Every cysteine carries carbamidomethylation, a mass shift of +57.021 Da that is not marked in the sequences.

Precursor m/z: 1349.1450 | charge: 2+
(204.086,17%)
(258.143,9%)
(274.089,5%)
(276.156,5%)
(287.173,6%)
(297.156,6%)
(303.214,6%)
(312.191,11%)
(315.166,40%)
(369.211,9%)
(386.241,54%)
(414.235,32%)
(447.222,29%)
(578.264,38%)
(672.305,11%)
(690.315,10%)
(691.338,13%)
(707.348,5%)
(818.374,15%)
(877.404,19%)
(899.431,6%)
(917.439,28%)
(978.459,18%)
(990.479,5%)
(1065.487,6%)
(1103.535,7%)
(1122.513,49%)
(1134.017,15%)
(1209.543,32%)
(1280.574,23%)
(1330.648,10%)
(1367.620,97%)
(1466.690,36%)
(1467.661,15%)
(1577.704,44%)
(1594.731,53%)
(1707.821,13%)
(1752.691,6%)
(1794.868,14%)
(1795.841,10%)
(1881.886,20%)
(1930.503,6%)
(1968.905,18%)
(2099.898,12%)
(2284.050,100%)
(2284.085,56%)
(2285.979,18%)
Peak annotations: 276.156 [y2 +EK]; 447.222 [y4 +GN]; 578.264 [y5 +M]; 691.338 [y6 +I]; 877.404 [y8 +GE]; 978.459 [y9 +T]; 1065.487 [y10 +S]; 1122.513 [y11 +G]; 1209.543 [y12 +S]; 1280.574 [y13 +A]; 1367.620 [y14 +S]; 1466.690 [y15 +V]; 1594.731 [y16 +Q]; 1707.821 [y17 +I]; 1794.868 [y18 +S]; 1881.886 [y19 +S]; 1968.905 [y20 +S]; 2284.050 [y23 +PSM]; 258.143 [b3 +SGL]; 315.166 [b4 +G]; 414.235 [b5 +V]; 1103.535 [b12]; 1330.648 [b14 +QV]; 1577.704 [y16-NH3]; 1134.017 [y23-NH3 2+]; 297.156 [b4-H2O]; 287.173 [a4]; 386.241 [a5]
Top hit: SGLGVPSMSSSIQVSASGSTGEIMGNEK (prob. 0.99)
Mods: none
Chemical formula: C109H185N31O44S2
Error: +4.5 ppm
Bonds covered: 20 of 27
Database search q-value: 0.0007
Measured neutral mass: 2696.275 Da

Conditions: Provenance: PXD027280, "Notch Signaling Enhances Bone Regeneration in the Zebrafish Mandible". Organism(s): Danio rerio. Recorded for this sample: material: regenerating mandible tissue. Peptides were produced with trypsin as the protease. Spectra were acquired on Q Exactive HF. These are deconvoluted peaks, so an ion of higher charge, the precursor included, can appear at its 1+ m/z.